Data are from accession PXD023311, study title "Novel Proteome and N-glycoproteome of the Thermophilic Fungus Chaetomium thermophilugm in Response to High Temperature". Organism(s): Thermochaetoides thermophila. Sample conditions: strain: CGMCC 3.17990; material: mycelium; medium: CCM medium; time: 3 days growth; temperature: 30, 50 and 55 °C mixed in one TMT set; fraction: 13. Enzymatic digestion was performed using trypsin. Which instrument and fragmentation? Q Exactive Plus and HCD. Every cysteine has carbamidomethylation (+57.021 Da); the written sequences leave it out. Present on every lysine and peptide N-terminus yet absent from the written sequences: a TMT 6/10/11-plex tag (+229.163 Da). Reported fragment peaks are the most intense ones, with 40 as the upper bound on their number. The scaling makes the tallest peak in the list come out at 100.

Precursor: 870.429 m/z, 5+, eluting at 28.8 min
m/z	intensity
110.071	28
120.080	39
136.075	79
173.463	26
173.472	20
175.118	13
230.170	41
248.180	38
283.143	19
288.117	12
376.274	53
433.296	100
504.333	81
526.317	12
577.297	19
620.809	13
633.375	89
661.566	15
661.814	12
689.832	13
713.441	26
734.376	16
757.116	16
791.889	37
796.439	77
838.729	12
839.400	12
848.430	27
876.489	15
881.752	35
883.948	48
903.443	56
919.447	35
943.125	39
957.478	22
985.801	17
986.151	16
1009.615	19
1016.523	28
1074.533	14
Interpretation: LGEQMDIHSGGIDLAFPHHDNELAQSEAYFYEAGK
Match confidence: very high, 99%
PTMs: only the fixed ones | Monoisotopic mass: 4347.0948 Da | Intensity explained: 79% | Bonds covered: 20 of 34 | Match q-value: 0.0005 | Protein match: cysteine--tRNA ligase (CTHT_0064250, G0SEM2) | Residues: 453-487 | Order not shown by the fragments: L1-D6, G10-I12, P17-H18, H19-N21, S26-F30
Fragment matches:
- 433.296: y2
- 633.375: y4
- 504.333: y3
- 136.075: Imm-Y
- 796.439: y5
- 903.443: b6
- 376.274: y1
- 883.948: b15++
- 230.170: whole tag
- 943.125: b24+++
- 120.080: Imm-F
- 791.889: b13++
- 881.752: b22+++
- 919.447: b23+++
- 110.071: Imm-H
- 1016.523: b7
- 848.430: b14++
- 957.478: b16++
- 577.297: b8++
- 985.801: b25+++
- 734.376: b12++
- 1074.533: b18++
- 620.809: b9++
- 288.117: internal-SEA
- 838.729: b21+++